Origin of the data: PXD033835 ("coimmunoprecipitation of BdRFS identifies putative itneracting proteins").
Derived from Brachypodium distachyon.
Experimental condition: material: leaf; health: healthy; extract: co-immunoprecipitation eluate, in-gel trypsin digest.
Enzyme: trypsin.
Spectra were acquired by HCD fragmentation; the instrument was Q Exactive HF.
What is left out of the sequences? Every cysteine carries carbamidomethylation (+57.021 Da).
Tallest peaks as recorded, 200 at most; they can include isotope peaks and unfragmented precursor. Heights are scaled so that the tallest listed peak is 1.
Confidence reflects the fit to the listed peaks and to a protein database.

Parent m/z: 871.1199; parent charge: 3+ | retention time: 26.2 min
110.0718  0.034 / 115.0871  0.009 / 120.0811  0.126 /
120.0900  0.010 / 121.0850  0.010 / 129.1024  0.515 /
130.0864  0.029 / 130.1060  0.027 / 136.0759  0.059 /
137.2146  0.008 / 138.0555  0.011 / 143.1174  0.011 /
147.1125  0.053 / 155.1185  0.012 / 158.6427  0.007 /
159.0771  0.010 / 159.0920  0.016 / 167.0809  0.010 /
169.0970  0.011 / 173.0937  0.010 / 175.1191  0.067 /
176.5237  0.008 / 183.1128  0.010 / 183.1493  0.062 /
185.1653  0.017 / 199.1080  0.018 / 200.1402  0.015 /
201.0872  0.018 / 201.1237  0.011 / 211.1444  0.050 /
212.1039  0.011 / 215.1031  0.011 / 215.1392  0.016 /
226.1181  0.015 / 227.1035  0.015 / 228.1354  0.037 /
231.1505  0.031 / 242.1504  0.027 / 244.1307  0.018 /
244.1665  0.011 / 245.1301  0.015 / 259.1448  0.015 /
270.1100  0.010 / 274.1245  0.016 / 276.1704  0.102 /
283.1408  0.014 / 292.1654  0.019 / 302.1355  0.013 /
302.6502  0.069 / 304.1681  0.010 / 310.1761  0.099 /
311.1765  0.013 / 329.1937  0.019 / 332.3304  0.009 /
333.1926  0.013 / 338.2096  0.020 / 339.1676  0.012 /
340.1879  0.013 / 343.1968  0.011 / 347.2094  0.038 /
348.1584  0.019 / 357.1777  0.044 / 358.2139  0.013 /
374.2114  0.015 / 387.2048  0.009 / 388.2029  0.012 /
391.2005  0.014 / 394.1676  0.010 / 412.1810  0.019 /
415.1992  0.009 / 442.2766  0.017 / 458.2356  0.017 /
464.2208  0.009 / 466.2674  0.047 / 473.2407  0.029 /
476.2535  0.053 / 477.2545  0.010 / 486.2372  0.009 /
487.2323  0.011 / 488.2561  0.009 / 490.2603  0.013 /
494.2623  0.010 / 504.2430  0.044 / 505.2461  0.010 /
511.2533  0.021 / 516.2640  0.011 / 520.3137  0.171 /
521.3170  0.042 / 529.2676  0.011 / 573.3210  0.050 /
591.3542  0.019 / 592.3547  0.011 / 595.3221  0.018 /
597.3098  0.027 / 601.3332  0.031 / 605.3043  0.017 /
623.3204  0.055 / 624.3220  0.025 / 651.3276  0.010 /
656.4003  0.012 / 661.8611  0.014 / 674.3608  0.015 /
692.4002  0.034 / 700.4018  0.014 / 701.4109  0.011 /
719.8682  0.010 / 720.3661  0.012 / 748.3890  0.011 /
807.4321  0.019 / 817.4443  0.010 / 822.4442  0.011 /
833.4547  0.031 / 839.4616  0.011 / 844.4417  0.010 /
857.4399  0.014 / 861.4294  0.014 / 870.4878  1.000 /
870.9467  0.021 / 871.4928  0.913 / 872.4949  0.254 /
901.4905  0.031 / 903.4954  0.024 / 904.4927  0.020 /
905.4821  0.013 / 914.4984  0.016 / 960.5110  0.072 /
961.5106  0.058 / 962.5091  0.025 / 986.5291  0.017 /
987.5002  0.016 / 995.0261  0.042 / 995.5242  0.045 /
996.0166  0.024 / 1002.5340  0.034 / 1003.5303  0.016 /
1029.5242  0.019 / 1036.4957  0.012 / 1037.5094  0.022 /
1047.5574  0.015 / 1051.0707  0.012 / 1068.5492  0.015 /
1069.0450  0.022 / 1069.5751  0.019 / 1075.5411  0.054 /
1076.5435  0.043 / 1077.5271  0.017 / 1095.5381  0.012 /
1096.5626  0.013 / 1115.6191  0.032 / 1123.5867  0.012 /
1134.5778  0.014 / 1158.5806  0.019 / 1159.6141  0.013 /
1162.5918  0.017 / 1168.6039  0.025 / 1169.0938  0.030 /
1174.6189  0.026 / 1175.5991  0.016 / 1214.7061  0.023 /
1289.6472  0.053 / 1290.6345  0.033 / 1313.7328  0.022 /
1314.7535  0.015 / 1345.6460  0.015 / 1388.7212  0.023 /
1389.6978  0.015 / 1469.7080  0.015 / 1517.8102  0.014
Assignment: FKAEFPIFDKVDVN[Deamidated]GPNTAPIYK
How sure: secure, 99%
Modified residues: deamidation on N14 | Formula: C124H183N27O35 | Calculated mass: 2610.3370 Da | Backbone bonds with an ion: 18 of 22 | Protein: Glutathione peroxidase (LOC100823240, I1H099) | Protein positions: 152-174 | Species: Brachypodium distachyon
Ion assignments: 120.0811 imm. F, 121.0850 imm. F 13C, 129.1024 y(1)-H2O, 130.0864 y(1)-NH3, 130.1060 y(1)-H2O 13C, 136.0759 imm. Y, 147.1125 y(1), 259.1448 b(2)-NH3, 270.1100 int(N[Deamidated]GP), 276.1704 b(2), 292.1654 y(2)-H2O, 310.1761 y(2), 311.1765 y(2) 13C, 329.1937 b(3)-H2O, 343.1968 int(DKV), 347.2094 b(3), 348.1584 int(AEF), 358.2139 int(FPI), 374.2114 int(PIY), 391.2005 int(FDK), 458.2356 b(4)-H2O, 473.2407 int(PIFD), 476.2535 b(4), 477.2545 b(4) 13C, 520.3137 y(4), 521.3170 y(4) 13C, 529.2676 y(10)-H2O²⁺, 591.3542 y(5), 592.3547 y(5) 13C, 595.3221 a(5), 601.3332 int(PIFDK), 605.3043 b(5)-H2O, 623.3204 b(5), 624.3220 b(5) 13C, 661.8611 b(11)²⁺, 692.4002 y(6), 700.4018 int(PIFDKV), 701.4109 int(PIFDKV) 13C, 720.3661 b(6), 833.4547 b(7), 903.4954 y(8), 904.4927 y(8) 13C, 960.5110 y(9), 961.5106 y(9) 13C, 962.5091 y(9) 13C2, 995.0261 y(18)²⁺, 995.5242 y(18)²⁺ 13C, 1037.5094 b(19)-H2O²⁺, 1068.5492 y(19)²⁺, 1069.0450 y(19)²⁺ 13C, 1075.5411 y(10), 1076.5435 y(10) 13C, 1077.5271 b(9)-H2O, 1095.5381 b(9), 1159.6141 y(21)-H2O²⁺, 1168.6039 y(21)²⁺, 1174.6189 y(11), 1289.6472 y(12), 1388.7212 y(13)